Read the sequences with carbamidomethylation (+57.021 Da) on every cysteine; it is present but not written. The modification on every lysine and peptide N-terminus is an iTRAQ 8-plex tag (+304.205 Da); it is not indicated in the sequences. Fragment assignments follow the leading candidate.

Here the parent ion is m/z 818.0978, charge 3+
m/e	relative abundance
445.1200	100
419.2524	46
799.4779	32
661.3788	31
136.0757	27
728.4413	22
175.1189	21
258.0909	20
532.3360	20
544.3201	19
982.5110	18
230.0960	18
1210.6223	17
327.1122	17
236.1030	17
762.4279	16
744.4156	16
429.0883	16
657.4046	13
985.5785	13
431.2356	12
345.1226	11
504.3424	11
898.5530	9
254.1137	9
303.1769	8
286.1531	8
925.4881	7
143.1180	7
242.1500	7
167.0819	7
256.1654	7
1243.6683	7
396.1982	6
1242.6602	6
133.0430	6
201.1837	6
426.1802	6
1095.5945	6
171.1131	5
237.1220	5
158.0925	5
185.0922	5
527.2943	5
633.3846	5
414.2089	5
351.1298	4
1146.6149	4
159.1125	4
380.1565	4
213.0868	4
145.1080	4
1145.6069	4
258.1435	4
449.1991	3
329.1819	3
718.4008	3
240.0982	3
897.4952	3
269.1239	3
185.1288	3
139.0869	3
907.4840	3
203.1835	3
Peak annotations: imm. C(cam) (133.0430), imm. Y (136.0757), internal GL-CO (143.1180), y1-NH3 (158.0925), internal GL (171.1131), y1 (175.1189), internal DP-CO (185.0922), internal AI (185.1288), internal DP (213.0868), internal PC-CO (230.0960), internal LQ (242.1500), internal AAI (256.1654), internal PC (258.0909), internal SVA (258.1435), y2-NH3 (286.1531), y2 (303.1769), internal PCS-H2O (327.1122), internal SVAA (329.1819), internal PCS (345.1226), y3-NH3 (414.2089), b1 (419.2524), y3 (431.2356), internal YGLD (449.1991), a2 (504.3424), y4-NH3 (527.2943), b2 (532.3360), y4 (544.3201), a3 (633.3846), y5 (657.4046), b3 (661.3788), y6 (728.4413), b4-H2O (744.4156), b4 (762.4279), y7 (799.4779), a5 (897.4952), y8 (898.5530), b5-H2O (907.4840), b5 (925.4881), b6 (982.5110), y9 (985.5785), b7 (1095.5945), y10 (1145.6069), y10 isotope (1146.6149), b8 (1210.6223), y11 (1242.6602), y11 isotope (1243.6683)
Rank 1: NLETYGLDPCSVAAILQQR
Conf.: very strong, 99%
Other candidates: n/a
PTMs: only the fixed ones
Elemental formula: C99[13C]7H174N29[15N]O34S
Theoretical neutral mass: 2451.2735 Da
Precursor error: -0.8 ppm
Share of listed intensity explained: 73%
Backbone bonds with an ion: 18 of 18
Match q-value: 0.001
Neutral mass: 2451.272 Da
Residues the ladder does not order: none

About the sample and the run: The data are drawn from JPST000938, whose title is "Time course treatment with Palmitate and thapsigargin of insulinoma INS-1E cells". The sample was prepared from Rattus rattus. Sample details: material: INS-1E insulinoma cells; strain: INS-1E. The digestion used trypsin. The mass spectrometer used was LTQ Orbitrap Velos, with HCD as the fragmentation method.